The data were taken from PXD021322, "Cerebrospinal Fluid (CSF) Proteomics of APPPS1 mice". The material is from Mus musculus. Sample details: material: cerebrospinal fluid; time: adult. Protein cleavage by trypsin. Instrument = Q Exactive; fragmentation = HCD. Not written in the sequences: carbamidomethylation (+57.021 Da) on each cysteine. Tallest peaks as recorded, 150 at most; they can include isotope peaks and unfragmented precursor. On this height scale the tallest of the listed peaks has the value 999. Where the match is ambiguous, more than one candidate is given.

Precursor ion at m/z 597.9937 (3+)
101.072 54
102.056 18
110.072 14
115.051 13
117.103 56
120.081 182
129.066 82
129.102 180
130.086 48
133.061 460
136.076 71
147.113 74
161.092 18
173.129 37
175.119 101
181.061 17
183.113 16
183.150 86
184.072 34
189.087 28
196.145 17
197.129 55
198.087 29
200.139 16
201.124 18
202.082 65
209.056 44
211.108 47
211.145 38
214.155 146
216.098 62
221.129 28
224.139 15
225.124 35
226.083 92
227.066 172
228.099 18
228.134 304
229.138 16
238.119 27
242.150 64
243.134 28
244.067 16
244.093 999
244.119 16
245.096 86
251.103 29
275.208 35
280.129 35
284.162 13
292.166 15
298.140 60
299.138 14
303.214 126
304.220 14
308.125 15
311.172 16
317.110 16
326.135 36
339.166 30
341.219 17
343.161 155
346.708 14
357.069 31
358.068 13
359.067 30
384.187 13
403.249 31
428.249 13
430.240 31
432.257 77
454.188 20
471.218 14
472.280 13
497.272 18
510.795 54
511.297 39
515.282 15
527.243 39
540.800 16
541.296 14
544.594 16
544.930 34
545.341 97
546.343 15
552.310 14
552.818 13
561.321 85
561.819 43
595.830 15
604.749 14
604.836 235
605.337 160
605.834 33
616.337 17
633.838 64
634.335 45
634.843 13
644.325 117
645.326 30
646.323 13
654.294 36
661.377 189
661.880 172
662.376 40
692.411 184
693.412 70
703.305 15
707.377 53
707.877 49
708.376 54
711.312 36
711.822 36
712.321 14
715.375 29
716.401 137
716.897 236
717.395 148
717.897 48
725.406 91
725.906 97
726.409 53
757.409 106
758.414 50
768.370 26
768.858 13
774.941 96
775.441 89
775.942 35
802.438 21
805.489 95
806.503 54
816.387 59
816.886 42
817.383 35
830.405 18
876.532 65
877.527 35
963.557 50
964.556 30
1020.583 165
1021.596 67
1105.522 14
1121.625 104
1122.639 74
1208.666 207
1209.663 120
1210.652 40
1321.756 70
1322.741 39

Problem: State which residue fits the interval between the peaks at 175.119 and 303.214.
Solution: Difference 128.095, in line with lysine (K) (residue mass 128.095).

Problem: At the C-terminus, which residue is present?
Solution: Arginine, R.

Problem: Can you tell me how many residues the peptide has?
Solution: The peptide has 16 residues.

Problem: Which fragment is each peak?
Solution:
- y1 +R, 175.119
- y2 +K, 303.214
- y3 +E, 432.257
- y4 +I, 545.341
- y5 +F, 692.411
- y5++, 346.708
- y6 +L, 805.489
- y6++, 403.249
- y7 +A, 876.532
- y8 +S, 963.557
- y9 +G, 1020.583
- y9++, 510.795
- y10 +T, 1121.625
- y10++, 561.321
- y11 +S, 1208.666
- y11++, 604.836
- y12 +I, 1321.756
- y12++, 661.377
- y13++ +Q, 725.406
- y14++ +V, 774.941
- b2 +DQ, 244.093
- b3 +V, 343.161
- b4 +Q, 471.218
- y10-H2O++, 552.310
- y11-H2O++, 595.830
- y13-H2O++, 716.401
- y13-NH3++, 716.897
- b2-H2O, 226.083
- b2-NH3, 227.066
- b3-NH3, 326.135
- b4-NH3, 454.188
- a2, 216.098
- int(ST-CO), 161.092
- int(IS-CO), 173.129
- int(IS-H2O), 183.113
- int(ST), 189.087
- int(QV-CO), 200.139
- int(IS), 201.124
- int(QI-CO), 214.155
- int(IE-H2O), 225.124
- int(QV), 228.134
- int(QI), 242.150
- int(IE), 243.134
- int(VQI), 341.219
- int(VQIS), 428.249
- immonium Q, 101.072
- immonium E, 102.056
- immonium F, 120.081
- int(QV) isotope, 229.138
- b2 isotope, 245.096
- y2 isotope, 304.220
- y9++ isotope, 511.297
- y4 isotope, 546.343
- y10++ isotope, 561.819
- y11++ isotope, 605.337
- y11++ 2nd isotope, 605.834
- y12++ isotope, 661.880
- y12++ 2nd isotope, 662.376
- y5 isotope, 693.412
- y13-NH3++ isotope, 717.395
- y13-NH3++ 2nd isotope, 717.897
- y13++ isotope, 725.906
- y13++ 2nd isotope, 726.409
- y14++ isotope, 775.441
- y14++ 2nd isotope, 775.942
- y8 isotope, 964.556
- y11 isotope, 1209.663

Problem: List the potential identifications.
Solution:
1) DQVQISTGSALFIEKR	99%

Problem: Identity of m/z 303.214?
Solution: The m/z 303.214 peak is y2, meaning the last 2 residues (KR), charge 1+.

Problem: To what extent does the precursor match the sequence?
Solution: The calculated m/z comes out at 597.9915, for an error of +3.7 ppm.

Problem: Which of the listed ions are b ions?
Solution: b2, b3 and b4.

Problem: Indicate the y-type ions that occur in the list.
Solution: y1, y2, y3, y4, y5, y6, y7, y8, y9, y10, y11, y12, y13 and y14.